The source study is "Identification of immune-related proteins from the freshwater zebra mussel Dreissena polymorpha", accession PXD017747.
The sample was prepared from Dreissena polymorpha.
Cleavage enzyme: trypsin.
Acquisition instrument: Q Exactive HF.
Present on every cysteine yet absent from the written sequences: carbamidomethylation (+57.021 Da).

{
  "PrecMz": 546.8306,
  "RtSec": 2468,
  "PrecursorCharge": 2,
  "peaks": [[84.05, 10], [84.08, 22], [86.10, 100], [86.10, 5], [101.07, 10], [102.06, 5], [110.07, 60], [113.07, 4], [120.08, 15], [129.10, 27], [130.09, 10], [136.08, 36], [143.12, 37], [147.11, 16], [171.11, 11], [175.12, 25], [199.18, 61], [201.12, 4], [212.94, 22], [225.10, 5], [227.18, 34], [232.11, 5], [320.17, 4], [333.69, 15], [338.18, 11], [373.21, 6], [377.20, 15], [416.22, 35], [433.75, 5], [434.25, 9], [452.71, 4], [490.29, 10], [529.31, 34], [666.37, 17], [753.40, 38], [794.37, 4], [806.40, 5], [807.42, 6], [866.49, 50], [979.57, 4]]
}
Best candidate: IILSHLGPSR
Confidence: very high
Also possible: none close
PTMs: none; Chemical formula: C49H85N15O13; Theoretical neutral mass: 1091.6451 Da; Cleavages seen: 7 of 9; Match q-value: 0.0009; Protein: Sulfotransferase domain-containing protein (DPMN_154542, A0A9D4J975); Order taken from the database: G7-S9
Fragment matches:
- 86.10: Imm-L/I
- 199.18: a2
- 110.07: Imm-H
- 866.49: y8
- 753.40: y7
- 143.12: internal LG-CO
- 416.22: y4
- 529.31: y5
- 227.18: b2
- 175.12: y1
- 666.37: y6
- 377.20: y7^2
- 333.69: y6^2
- 338.18: internal LSH
- 171.11: internal LG
- 490.29: y9^2
- 433.75: y8^2
- 225.10: internal SH
- 320.17: internal LSH-H2O
- 979.57: y9
- 201.12: internal LS